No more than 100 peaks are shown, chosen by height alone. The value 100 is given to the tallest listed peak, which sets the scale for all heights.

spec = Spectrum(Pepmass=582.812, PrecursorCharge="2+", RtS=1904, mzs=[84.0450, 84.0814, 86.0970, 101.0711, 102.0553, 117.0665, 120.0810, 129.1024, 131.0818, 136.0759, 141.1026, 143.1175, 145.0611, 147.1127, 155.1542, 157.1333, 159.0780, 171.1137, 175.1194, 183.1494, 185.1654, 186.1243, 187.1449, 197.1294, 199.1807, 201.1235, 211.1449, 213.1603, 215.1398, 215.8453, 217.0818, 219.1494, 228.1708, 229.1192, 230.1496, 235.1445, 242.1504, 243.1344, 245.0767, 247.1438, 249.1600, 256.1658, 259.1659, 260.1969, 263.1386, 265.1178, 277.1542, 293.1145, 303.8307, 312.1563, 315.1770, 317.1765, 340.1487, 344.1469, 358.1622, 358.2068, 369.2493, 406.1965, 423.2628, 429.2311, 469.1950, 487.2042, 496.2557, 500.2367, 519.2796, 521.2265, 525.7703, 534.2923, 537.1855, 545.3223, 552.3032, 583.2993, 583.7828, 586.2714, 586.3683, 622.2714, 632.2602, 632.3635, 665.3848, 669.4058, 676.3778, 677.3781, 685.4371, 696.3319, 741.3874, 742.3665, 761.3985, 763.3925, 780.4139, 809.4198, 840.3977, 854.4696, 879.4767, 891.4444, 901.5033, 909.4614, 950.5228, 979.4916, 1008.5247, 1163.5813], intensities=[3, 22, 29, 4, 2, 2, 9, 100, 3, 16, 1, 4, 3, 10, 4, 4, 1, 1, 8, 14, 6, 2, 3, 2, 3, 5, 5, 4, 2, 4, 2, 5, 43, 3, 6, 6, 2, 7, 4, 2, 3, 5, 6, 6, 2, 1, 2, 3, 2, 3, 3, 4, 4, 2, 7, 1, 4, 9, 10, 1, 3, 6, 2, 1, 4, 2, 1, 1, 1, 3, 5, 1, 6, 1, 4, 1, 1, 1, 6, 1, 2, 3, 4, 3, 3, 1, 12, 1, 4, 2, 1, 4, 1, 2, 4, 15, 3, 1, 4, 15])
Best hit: [Carbamidomethyl]-VVEDIEYLK
Match confidence: strong
Mods: carbamidomethylation on the N-terminus | Explained intensity: 62% | Backbone bonds with an ion: 8 of 8 | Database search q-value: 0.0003 | Source protein: NADH dehydrogenase [ubiquinone] 1 alpha subcomplex subunit 10, mitochondrial (Ndufa10, Q99LC3) | Position in protein: 269-277
Ions assigned:
  129.1024 a(1)
  228.1708 a(2)
  86.0970 Imm-L/I
  84.0814 Imm-K-17
  136.0759 Imm-Y
  909.4614 y(7)
  147.1127 y(1)
  423.2628 y(3)
  406.1965 internal IEY
  358.1622 internal EDI
  243.1344 internal IE
  260.1969 y(2)
  487.2042 internal EDIE
  665.3848 y(5)
  256.1658 b(2)
  201.1235 internal VE-28
  552.3032 y(4)
  780.4139 y(6)
  1008.5247 y(8)
  340.1487 internal EDI-18
  519.2796 internal IEYL
  245.0767 internal ED
  84.0450 Imm-E-18
  229.1192 internal VE
  249.1600 internal YL-28
  293.1145 internal EY
  496.2557 y(8)-17^2+
  215.1398 internal IE-28
  521.2265 internal DIEY
  344.1469 internal VED
  891.4444 y(7)-18
  217.0818 internal ED-28
  102.0553 Imm-E
  277.1542 internal YL
  534.2923 y(4)-18
  500.2367 b(4)
  763.3925 y(6)-17
  265.1178 internal EY-28
  742.3665 b(6)

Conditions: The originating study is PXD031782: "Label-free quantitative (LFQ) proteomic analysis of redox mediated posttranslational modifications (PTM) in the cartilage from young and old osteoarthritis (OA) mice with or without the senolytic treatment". The sample was sourced from Mus musculus. Sample details: strain: C57BL/6; material: knee joint cartilage; health: osteoarthritis (anterior cruciate ligament transection). Proteins were digested with trypsin. Note that the instrument was Q Exactive HF.